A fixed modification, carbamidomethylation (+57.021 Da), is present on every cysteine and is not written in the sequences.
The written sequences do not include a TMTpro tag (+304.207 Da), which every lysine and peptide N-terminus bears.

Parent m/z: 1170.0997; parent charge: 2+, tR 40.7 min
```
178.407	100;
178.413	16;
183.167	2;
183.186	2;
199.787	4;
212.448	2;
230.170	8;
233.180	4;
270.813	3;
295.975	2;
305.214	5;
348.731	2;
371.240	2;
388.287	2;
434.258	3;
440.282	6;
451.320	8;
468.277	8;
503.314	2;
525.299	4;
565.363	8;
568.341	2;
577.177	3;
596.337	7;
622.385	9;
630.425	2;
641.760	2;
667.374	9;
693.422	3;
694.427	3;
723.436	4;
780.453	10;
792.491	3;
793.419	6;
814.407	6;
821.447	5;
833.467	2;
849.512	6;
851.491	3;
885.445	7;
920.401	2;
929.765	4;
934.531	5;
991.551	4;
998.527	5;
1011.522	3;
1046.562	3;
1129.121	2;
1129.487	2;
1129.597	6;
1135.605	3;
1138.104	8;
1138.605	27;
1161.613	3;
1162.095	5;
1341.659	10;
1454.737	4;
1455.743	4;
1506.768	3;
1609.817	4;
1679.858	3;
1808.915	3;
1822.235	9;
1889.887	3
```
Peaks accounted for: 451.320 y1 | 565.363 y2 | 622.385 y3 | 723.436 y4 | 780.453 y5 | 851.491 y6 | 1011.522 y7 | 1341.659 y10 | 1454.737 y11 | 468.277 b1 | 525.299 b2 | 596.337 b3 | 667.374 b4 | 814.407 b5 | 885.445 b6 | 998.527 b7 | 1679.858 y14-CH4SO | 821.447 b6-CH4SO | 934.531 b7-CH4SO | 991.551 b8-CH4SO | 440.282 a1 | 568.341 a3 | 305.214 whole tag | 1455.743 y11 13C
Peptide: YGAAM(ox)ALGICCAGTGNK
How sure: 99%
PTMs: oxidation on M5; Molecular formula: C86[13C]14H165N23[15N]4O30S3; Theoretical neutral mass: 2338.1729 Da; Backbone bonds with an ion: 14 of 16; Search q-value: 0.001; Protein match: 26S proteasome non-ATPase regulatory subunit 1 (PSMD1, Q99460); Species: Homo sapiens

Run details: This one is from Homo sapiens. Sample details: strain: HCT116; material: cell lysate; extract: soluble fraction after 48-58 °C heat gradient; multiplexed treatments: water control, O-acetyl-ADP-ribose, ADP-ribose, nicotinamide, NAD, AMP (1 mM each). The protease here was trypsin. Tandem mass spectra were obtained on Orbitrap Fusion Lumos by means of HCD fragmentation.